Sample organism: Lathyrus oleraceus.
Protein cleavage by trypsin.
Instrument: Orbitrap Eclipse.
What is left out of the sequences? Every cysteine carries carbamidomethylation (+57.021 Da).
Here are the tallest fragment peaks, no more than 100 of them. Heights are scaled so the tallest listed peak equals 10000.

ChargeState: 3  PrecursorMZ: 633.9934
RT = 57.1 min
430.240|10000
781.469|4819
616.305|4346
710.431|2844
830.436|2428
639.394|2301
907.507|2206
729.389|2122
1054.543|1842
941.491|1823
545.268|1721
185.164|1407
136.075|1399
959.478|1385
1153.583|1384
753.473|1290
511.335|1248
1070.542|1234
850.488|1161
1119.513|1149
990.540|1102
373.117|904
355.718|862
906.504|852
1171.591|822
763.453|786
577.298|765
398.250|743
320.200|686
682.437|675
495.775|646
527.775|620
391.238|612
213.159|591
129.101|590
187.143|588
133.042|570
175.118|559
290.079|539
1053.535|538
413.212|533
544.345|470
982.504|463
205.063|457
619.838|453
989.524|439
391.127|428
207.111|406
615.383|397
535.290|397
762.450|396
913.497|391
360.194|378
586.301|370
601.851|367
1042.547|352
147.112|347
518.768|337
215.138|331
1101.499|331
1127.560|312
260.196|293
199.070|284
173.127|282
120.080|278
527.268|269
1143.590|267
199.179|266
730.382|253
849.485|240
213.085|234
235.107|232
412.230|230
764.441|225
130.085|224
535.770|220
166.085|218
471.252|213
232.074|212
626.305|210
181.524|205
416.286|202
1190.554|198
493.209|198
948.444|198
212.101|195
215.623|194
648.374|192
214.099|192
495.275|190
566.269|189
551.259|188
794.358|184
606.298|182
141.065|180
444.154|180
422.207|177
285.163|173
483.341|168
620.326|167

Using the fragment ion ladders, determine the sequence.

Precursor (3+) at m/z 633.9934: neutral mass 1898.958 Da.

y series, read from the C-terminus, starting from water plus a proton (19.018):
y1 175.118: +156.100 = R
y(n) 430.240: +255.122 = residues not identified by this step
y(n) 545.268: +115.028 = D
y(n) 616.305: +71.037 = A
y(n) 729.389: +113.084 = L/I
y(n) 830.436: +101.047 = T
y(n) 959.478: +129.042 = E
y(n) 1119.513: +160.035 = C(+57.02)
y(n) 1190.554: +71.041 = A
The whole peptide (MH+) lies 709.41 above the last y ion, matching residues not identified by this step

The b ladder begins at 1.007 (a proton) and is read from the N-terminus:
b2 285.163: +284.156 = maybe Q + R; order not shown
b3 398.250: +113.087 = L/I
b4 511.335: +113.085 = L/I
b5 639.394: +128.059 = Q
b6 710.431: +71.037 = A
b7 781.469: +71.038 = A
b8 941.491: +160.022 = C(+57.02)
b9 1070.542: +129.051 = E
b10 1171.591: +101.049 = T

Together the steps give (284.156 Da)LLQAACETLAD(255.122 Da)R, with each open stretch written as its mass. Leu and Ile weigh the same, so both are written L.

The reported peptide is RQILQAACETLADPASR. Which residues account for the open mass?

RQ weighs 284.160, for the gap of 284.156.
PAS weighs 255.122, for the gap of 255.122.
Its calculated mass is 1898.963 Da, and the precursor gives 1898.958.

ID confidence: 0.99
Explained peaks: immonium C(cam) = 133.042, y1 = 175.118, internal TL-CO = 187.143, y4-NH3^2 = 207.111, internal DP = 213.085, internal TL = 215.138, y4^2 = 215.623, internal AC = 232.074, b2 = 285.163, internal CE = 290.079, b5^2 = 320.200, b6^2 = 355.718, internal CET-H2O = 373.117, internal CET = 391.127, b7^2 = 391.238, b3 = 398.250, y4-H2O = 412.230, y4-NH3 = 413.212, y4 = 430.240, b8^2 = 471.252, a4 = 483.341, b4 = 511.335, b9^2 = 535.770, y5 = 545.268, y10-H2O^2 = 551.259, b10-H2O^2 = 577.298, b10^2 = 586.301, y6 = 616.305, b5 = 639.394, a6 = 682.437, b6 = 710.431, y7 = 729.389, a7 = 753.473, b7-H2O = 763.453, b7-NH3 = 764.441, b7 = 781.469, y8 = 830.436, a8 = 913.497, b8 = 941.491, y9 = 959.478, a9 = 1042.547, b9 = 1070.542, y10-H2O = 1101.499, y10 = 1119.513, a10 = 1143.590, b10-H2O = 1153.583, b10 = 1171.591, y11 = 1190.554